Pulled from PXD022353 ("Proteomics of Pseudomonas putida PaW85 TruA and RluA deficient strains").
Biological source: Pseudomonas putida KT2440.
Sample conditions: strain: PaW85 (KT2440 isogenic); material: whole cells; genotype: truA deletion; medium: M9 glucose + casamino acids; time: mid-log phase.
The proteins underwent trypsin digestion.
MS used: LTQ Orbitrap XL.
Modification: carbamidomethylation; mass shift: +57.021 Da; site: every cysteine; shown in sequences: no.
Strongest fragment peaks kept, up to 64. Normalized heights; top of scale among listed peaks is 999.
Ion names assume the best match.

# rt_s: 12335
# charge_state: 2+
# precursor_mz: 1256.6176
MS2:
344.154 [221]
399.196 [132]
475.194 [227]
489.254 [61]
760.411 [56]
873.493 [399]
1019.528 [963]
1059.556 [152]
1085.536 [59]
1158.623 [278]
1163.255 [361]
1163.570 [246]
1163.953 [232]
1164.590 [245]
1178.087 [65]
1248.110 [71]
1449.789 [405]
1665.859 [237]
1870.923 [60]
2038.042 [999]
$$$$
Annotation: 489.254 is y4, 760.411 is y7 +SLA, 873.493 is y8 +I, 1059.556 is y10 +AD, 1158.623 is y11 +V, 1449.789 is y13 +YK, 1665.859 is y15 +TD, 2038.042 is y19, 1019.528 is y19 2+, 344.154 is b4, 475.194 is b5 +M, 1248.110 is p-NH3 2+
Call: SAANMPAGFTDYKVADISLAAWGR
ID confidence: highly likely, 90%
Modified residues: none; Elemental formula: C112H170N30O34S; Monoisotopic mass: 2511.2216 Da; Share of listed intensity explained: 74%; Bonds covered: 9 of 23; Protein match: Adenosylhomocysteinase (ahcY, A5WA09); Position in protein: 2-25; Species: Pseudomonas putida; Residues the ladder does not order: S1-N4, P6-F9, T10-D11, Y12-K13, A15-D16, S18-A20, A21-R24